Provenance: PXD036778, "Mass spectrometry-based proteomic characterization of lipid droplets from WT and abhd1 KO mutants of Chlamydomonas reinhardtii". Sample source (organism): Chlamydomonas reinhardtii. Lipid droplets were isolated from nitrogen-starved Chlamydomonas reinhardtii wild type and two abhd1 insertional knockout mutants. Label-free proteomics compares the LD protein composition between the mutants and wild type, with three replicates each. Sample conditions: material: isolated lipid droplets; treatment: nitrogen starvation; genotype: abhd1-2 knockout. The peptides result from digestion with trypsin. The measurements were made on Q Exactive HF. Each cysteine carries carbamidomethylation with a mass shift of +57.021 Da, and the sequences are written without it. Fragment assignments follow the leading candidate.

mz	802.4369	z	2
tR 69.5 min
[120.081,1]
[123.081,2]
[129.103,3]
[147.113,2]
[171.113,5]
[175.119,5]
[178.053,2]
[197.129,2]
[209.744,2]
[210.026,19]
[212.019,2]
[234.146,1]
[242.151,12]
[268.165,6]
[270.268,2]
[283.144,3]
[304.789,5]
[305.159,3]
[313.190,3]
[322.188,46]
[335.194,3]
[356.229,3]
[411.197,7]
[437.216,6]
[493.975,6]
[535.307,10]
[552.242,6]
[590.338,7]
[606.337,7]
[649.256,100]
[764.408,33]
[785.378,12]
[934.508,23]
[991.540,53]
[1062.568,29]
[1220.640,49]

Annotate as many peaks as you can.
147.113 → y1
234.146 → y2
335.194 → y3
535.307 → y5
606.337 → y6
764.408 → y8
934.508 → y10
991.540 → y11
1062.568 → y12
1220.640 → y14
171.113 → b2
242.151 → b3
313.190 → b4
129.103 → y1-H2O

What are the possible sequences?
{"GLAAAGTAGGLGTASLTSK": 0.99}

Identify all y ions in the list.
y1, y2, y3, y5, y6, y8, y10, y11, y12 and y14.